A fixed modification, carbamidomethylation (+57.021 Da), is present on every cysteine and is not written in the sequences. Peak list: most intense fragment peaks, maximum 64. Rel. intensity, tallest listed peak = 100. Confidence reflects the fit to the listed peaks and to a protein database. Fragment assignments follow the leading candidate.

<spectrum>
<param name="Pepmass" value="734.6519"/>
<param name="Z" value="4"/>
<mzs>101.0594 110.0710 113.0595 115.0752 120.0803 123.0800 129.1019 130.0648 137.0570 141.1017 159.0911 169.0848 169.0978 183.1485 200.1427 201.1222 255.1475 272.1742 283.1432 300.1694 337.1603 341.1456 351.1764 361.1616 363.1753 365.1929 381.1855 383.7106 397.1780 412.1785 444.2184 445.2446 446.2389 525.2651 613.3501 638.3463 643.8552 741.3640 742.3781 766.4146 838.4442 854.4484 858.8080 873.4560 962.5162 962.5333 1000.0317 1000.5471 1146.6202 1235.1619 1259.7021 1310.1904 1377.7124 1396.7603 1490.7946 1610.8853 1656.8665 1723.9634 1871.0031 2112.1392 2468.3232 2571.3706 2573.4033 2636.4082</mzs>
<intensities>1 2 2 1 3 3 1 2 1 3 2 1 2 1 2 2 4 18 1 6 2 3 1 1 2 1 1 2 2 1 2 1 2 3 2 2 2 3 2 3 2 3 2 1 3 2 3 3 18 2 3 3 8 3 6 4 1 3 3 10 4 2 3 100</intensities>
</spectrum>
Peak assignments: y6 766.41, y6 2+ 383.71, y8 +PV 962.53, y10 +PS 1146.62, y11 +L 1259.70, y12 +H 1396.76, y14 +TI 1610.89, y15 +I 1723.96, y16 +M(ox) 1871.00, y17 2+ +Q 1000.03, y18 +L 2112.14, y22 2468.32, y24 +PA 2636.41, b2 +WL 300.17, y24-NH3 2+ 1310.19, a2 272.17, internal VT 201.12, internal PAGD 341.15, internal PAGDA 412.18, internal PAGDAL 525.27, immonium H 110.07, immonium W 159.09
Sequence: WLPAGDALLQM(ox)ITIHLPSPVTAQKYR
ID confidence: very likely, 90%
Next best: none found
Elemental formula: C135H215N35O36S
Backbone bonds with an ion: 12 of 25
Observed mass: 2934.578 Da

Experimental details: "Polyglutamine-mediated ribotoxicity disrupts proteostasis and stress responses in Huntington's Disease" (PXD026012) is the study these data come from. The study's record names Homo sapiens and Mus musculus. The study asks how polyglutamine-expanded huntingtin disrupts translation, leading to ribosome pausing, collisions and eIF5A depletion in Huntington's disease models. Proteomics was done on isolated polysomes, including RNase-digested polysomes, and on detergent-resistant aggregate fractions from HD mouse brain and cultured cells. Experimental condition: method: HCD, Orbitrap MS/MS peak list (MaxQuant). Proteins were proteolysed with trypsin. Fragment peaks have been charge-reduced to 1+ wherever their charge could be determined.